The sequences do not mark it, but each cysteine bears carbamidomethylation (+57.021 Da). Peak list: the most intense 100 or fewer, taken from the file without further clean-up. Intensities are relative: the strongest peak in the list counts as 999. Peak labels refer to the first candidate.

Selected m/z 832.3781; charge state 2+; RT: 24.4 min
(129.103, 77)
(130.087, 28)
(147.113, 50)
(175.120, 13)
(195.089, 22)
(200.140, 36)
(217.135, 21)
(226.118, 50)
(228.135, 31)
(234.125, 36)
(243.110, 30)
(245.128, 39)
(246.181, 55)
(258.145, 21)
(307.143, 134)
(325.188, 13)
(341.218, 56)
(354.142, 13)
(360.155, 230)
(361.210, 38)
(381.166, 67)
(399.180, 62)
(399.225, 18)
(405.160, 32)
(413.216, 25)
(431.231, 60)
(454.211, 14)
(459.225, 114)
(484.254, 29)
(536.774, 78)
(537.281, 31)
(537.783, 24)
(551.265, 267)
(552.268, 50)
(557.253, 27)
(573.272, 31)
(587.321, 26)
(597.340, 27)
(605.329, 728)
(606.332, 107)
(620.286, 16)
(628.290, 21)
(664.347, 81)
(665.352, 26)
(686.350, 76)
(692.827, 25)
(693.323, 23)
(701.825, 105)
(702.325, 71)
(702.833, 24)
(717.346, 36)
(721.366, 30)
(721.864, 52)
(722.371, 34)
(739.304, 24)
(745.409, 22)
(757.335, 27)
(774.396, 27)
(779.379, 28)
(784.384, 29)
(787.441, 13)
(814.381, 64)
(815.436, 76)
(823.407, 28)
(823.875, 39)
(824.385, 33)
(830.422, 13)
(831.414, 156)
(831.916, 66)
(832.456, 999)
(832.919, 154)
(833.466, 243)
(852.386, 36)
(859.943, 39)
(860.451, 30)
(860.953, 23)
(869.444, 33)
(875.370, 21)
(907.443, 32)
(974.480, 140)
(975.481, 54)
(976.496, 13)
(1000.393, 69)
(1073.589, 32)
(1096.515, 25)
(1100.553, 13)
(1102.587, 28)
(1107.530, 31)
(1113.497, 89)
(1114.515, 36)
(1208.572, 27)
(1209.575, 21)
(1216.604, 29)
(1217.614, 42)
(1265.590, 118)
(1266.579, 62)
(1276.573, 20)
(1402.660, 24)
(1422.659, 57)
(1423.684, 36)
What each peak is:
m/z 147.113: y1 +K
m/z 307.143: y2 +C
m/z 454.211: y3 +F
m/z 551.265: y4 +P
m/z 664.347: y5 +L
m/z 779.379: y6 +D
m/z 907.443: y7 +Q
m/z 1107.530: y9 +AE
m/z 1208.572: y10 +T
m/z 1265.590: y11 +G
m/z 1402.660: y12 +H
m/z 701.825: y12(2+)
m/z 399.180: b3 +NFH
m/z 557.253: b5 +GT
m/z 628.290: b6 +A
m/z 757.335: b7 +E
m/z 1000.393: b9 +QD
m/z 1113.497: b10 +L
m/z 129.103: y1-H2O
m/z 130.087: y1-NH3
m/z 692.827: y12-H2O(2+)
m/z 381.166: b3-H2O
m/z 739.304: b7-H2O
m/z 234.125: a2
m/z 823.875: precursor-NH3(2+)
m/z 405.160: int. PFC
m/z 552.268: y4 M+1
m/z 665.352: y5 M+1
m/z 693.323: y12-H2O(2+) M+1
m/z 702.325: y12(2+) M+1
m/z 1209.575: y10 M+1
Ranked matches:
#1 NFHGTAEQDLPFCK	99%
Mods: only the fixed ones; Elemental formula: C73H106N20O23S; Monoisotopic mass: 1662.7460 Da; Precursor error: -2.6 ppm; Bond coverage: 12 of 13; Neutral mass: 1662.742 Da; Order taken from the database: N1-F2

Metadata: Sample from Homo sapiens. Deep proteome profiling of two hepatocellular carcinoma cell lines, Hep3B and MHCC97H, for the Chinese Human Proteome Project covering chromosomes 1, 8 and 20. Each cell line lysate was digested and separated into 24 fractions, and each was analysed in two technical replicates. Conditions of this sample: run type: fraction series; strain: Hep3B; material: cells; health: hepatocellular carcinoma; method: Q Exactive, data-dependent LC-MS/MS; fraction: fraction 3. Fragmentation: HCD.